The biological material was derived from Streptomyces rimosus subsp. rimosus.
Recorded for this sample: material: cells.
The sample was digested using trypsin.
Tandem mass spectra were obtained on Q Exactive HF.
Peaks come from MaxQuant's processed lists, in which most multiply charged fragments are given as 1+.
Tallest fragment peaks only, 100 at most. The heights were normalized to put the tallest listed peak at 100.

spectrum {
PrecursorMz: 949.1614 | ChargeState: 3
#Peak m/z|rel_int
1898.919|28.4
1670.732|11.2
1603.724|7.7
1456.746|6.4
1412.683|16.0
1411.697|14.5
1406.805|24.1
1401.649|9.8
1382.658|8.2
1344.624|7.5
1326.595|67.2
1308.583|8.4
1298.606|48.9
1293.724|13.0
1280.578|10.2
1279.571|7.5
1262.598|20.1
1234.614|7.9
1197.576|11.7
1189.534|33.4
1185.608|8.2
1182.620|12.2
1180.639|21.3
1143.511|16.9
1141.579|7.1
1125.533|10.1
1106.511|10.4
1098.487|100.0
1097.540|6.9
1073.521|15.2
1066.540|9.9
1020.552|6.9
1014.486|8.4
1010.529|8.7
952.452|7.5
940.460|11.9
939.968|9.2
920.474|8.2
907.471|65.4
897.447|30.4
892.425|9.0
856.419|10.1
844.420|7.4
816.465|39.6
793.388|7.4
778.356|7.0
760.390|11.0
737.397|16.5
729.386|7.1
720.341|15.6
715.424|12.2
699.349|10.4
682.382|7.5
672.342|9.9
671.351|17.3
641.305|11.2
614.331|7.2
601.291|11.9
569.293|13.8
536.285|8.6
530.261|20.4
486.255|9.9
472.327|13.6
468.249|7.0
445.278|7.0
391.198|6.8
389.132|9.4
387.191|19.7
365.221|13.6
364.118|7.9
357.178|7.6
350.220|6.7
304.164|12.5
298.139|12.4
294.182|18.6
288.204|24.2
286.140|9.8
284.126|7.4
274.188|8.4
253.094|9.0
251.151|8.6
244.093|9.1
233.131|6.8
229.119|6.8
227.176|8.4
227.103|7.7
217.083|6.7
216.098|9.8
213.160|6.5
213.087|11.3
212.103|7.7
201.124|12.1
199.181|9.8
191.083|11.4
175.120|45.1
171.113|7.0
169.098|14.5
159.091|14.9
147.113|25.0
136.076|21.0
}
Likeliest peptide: M(ox)LNHNYIGTEHILLGLIHEGEGVAAK - fairly high
Monoisotopic mass: 2844.4592 Da; Share of listed intensity explained: 29%; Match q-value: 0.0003; Source protein: ATP-dependent Clp protease ATP-binding subunit ClpC1 (clpC4, A0ABY3Z1N9); Location: 22-47; Taxon: Streptomyces rimosus
Annotation: 147.113 is y1 +K, 445.278 is y5, 760.390 is y8 +EGE, 897.447 is y9 +H, 1010.529 is y10 +I, 1180.639 is y12 +GL, 1293.724 is y13 +L, 1406.805 is y14 +L, 1189.534 is b10, 1326.595 is b11 +H, 720.341 is b12++ +I, 201.124 is y2-NH3, 1125.533 is b10-CH4SO, 1262.598 is b11-CH4SO, 1308.583 is b11-H2O, 233.131 is a2, 1298.606 is a11, 244.093 is int. GEG, 286.140 is int. EGV, 357.178 is int. EGVA, 391.198 is int. NYI, 136.076 is imm Y